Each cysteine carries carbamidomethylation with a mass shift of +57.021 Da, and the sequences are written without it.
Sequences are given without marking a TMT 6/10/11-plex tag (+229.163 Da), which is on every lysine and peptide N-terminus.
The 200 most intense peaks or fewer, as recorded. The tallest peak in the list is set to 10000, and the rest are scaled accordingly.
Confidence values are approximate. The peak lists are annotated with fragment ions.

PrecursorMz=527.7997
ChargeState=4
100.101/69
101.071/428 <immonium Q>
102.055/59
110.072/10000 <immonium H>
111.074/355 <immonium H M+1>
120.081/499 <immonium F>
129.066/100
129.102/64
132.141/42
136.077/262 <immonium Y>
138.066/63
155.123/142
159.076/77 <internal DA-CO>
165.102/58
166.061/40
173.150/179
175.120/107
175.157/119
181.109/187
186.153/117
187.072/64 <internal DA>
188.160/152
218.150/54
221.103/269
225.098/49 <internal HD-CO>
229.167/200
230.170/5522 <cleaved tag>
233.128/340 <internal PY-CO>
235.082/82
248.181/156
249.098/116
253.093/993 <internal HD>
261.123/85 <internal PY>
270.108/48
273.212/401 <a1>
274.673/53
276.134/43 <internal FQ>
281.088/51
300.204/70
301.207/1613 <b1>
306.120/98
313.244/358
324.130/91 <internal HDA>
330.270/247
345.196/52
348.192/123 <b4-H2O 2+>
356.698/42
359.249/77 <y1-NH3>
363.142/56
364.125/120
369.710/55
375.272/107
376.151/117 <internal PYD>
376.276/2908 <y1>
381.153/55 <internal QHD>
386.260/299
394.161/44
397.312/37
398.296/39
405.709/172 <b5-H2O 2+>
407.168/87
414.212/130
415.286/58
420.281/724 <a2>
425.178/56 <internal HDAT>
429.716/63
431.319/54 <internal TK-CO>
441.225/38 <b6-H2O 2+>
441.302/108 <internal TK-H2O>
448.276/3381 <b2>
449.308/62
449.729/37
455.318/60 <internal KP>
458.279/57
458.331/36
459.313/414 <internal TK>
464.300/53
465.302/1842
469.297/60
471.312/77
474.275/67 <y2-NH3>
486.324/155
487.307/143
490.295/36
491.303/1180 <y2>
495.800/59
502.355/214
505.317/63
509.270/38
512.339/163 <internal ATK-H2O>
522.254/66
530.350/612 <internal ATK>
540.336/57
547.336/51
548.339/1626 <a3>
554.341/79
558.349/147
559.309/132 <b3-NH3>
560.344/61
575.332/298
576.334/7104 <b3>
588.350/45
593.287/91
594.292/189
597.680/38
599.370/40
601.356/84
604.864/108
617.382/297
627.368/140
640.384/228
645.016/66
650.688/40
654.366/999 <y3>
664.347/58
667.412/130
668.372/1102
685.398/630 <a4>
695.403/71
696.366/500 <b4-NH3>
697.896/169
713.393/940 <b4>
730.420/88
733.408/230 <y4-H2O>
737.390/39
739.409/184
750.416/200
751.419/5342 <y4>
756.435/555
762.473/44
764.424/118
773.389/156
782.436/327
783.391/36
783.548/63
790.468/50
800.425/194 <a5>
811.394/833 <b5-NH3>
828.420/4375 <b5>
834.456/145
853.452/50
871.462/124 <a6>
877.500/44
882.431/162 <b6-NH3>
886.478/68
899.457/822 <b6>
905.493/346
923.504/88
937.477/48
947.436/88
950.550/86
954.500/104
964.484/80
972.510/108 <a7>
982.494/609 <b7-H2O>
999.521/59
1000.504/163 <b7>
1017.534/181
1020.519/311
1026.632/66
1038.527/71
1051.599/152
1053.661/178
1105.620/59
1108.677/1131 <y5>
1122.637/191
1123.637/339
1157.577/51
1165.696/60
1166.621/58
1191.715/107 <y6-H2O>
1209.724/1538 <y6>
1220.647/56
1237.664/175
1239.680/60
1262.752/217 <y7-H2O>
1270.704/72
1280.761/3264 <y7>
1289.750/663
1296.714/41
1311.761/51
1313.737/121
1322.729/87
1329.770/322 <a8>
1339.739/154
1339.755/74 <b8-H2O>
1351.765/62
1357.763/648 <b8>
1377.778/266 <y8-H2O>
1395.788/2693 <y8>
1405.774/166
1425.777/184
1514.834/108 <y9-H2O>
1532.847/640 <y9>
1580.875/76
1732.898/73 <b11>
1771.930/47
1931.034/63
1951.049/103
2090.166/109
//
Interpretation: AFQHDATKPYDK, secure
Formula: C88[13C]12H153N20[15N]3O26
Calculated monoisotopic mass: 2107.1671 Da
Explained intensity: 79%
Backbone bonds with an ion: 11 of 11
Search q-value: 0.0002
Neutral mass: 2107.170 Da
Residues whose order the peaks leave open: none

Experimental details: The biological source of the sample is Staphylococcus aureus. Cells or lysate treated with ticagrelor doses, heated across a temperature range; soluble protein collected, processed by modified SP3, trypsin-digested, TMT-labelled, analysed by shotgun LC-MS/MS on a Q Exactive Orbitrap. The sample: tmt mix: ticagrelor doses and temperatures (2D thermal proteome profiling). Digestion was done with trypsin. Which instrument? Q Exactive.